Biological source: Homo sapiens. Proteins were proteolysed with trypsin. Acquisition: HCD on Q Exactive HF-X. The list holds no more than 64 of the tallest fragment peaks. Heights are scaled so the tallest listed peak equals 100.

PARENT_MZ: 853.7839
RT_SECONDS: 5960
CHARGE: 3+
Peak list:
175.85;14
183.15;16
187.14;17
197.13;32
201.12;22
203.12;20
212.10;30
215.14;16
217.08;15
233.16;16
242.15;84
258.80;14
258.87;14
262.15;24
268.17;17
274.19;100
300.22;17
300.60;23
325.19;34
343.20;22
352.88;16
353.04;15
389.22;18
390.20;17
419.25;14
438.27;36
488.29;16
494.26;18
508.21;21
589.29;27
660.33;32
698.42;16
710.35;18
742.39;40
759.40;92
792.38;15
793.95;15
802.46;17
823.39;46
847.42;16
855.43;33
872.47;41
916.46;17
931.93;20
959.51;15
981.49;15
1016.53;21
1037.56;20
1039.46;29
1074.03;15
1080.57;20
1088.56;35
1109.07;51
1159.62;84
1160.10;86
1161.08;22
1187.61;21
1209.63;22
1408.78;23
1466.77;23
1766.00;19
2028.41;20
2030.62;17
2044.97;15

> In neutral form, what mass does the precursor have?
With 1.00728 as the proton mass, (m/z − 1.00728) × 3 = 2558.330 Da.

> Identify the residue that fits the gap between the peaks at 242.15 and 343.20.
The residue matching the gap of 101.05 is threonine (T), residue mass 101.05.

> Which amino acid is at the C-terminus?
Arginine [R].

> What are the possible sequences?
AAVTGQDEAIRFLVSELGVDVDVR (confidence 0.98)

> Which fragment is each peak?
242.15 b3
274.19 y2
325.19 b4-H2O
343.20 b4
389.22 y3
488.29 y4
759.40 y7
793.95 y14-NH3++
802.46 y14++
872.47 y8
1016.53 y18++
1080.57 y19++
1088.56 y10
1109.07 y20++
1159.62 y21++
1187.61 y11

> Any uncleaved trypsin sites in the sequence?
Yes; the enzyme missed 1, after R11.

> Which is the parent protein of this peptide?
Ankyrin repeat domain-containing protein 16 (ANKRD16, Q6P6B7), residues 246 to 269.